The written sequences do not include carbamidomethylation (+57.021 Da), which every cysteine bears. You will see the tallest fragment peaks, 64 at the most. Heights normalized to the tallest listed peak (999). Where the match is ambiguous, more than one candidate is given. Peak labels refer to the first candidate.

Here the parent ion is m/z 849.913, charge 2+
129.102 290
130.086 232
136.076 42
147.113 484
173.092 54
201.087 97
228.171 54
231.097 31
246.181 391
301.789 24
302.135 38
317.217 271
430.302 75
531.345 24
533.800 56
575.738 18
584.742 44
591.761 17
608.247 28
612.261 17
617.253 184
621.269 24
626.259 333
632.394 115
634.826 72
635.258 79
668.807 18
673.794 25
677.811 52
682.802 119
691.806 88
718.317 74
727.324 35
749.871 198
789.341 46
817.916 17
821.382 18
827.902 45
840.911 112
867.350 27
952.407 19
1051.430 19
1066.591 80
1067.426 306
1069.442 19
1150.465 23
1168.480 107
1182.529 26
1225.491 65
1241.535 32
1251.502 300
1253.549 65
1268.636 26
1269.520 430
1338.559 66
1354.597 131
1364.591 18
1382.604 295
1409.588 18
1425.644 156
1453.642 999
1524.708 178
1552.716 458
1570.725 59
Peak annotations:
147.113	y1 +K
246.181	y2 +V
317.217	y3 +A
430.302	y4 +L
531.345	y5 +T
632.394	y6 +T
1066.591	y9 +RYD
533.800	y9++
1268.636	y11 +SD
634.826	y11++
749.871	y13++ +TE
201.087	b2 +AE
302.135	b3 +T
789.341	b7
952.407	b8 +Y
1067.426	b9 +D
1168.480	b10 +T
584.742	b10++
1269.520	b11 +T
635.258	b11++
1382.604	b12 +L
691.806	b12++
1453.642	b13 +A
727.324	b13++
1552.716	b14 +V
129.102	y1-H2O
130.086	y1-NH3
228.171	y2-H2O
1150.465	b10-H2O
575.738	b10-H2O++
1251.502	b11-H2O
626.259	b11-H2O++
1364.591	b12-H2O
682.802	b12-H2O++
718.317	b13-H2O++
173.092	a2
1425.644	a13
1524.708	a14
840.911	prec-H2O++
231.097	internal-ET
136.076	imm(Y)
ID: AETESDRYDTTLAVK
Probability: 0.99
Intensity explained: 87%
Backbone bonds with an ion: 12 of 14
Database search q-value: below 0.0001
Protein match: Ubiquitin carboxyl-terminal hydrolase (SMACR_09023, A0A8S8ZXH7)
Position in protein: 94-108
Organism: Sordaria macrospora
Neutral mass: 1697.811 Da
Termini: one end was not made by the enzyme
Order taken from the database: A1-E2, S5-D6

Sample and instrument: Organism(s): Sordaria macrospora. Sample conditions: strain: R19027 (wild type); genotype: wild type; genome: PRJNA391581; material: mycelium; time: 7 days; medium: BMM liquid medium; method: trypsin digestion, pH 8. The proteins underwent trypsin digestion.